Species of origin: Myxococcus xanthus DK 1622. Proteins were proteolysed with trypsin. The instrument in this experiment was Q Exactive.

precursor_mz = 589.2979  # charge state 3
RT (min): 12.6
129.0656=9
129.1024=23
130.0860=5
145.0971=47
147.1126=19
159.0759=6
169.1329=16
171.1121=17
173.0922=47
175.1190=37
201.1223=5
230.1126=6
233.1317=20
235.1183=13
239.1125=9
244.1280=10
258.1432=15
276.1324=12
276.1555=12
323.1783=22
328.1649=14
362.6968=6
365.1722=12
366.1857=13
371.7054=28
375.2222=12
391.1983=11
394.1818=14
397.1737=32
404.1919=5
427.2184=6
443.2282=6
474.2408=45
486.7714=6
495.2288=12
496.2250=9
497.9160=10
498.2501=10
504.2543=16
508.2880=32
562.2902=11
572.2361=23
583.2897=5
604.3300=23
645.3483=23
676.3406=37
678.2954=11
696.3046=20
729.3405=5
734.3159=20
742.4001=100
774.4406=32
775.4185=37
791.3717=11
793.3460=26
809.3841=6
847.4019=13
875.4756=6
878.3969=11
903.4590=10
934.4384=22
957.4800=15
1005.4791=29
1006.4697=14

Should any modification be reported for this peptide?
None to report.

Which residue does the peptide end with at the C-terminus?
Arginine (R)

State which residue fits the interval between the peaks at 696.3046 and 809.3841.
Delta = 113.0795; match: leucine or isoleucine (L/I) (residue mass 113.0841).

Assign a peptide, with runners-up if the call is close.
* AGQHTGGSLSQPHGLYR: confident

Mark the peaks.
129.0656: b2, 175.1190: y1, 239.1125: b3-H2O, 258.1432: internal GSL, 323.1783: y5(2+), 366.1857: a4, 371.7054: y6(2+), 394.1818: b4, 427.2184: y7-NH3(2+), 495.2288: b5, 508.2880: y4, 583.2897: precursor-H2O(3+), 645.3483: y5, 678.2954: b8-H2O, 696.3046: b8, 742.4001: y6, 791.3717: b9-H2O, 809.3841: b9, 878.3969: b10-H2O, 957.4800: y8, 1006.4697: b11-H2O

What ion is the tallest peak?
m/z 742.4001 is identified as y6, representing the last 6 residues (PHGLYR), charge 1+.

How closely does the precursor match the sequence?
A theoretical m/z of 589.2958 puts the error at +3.6 ppm.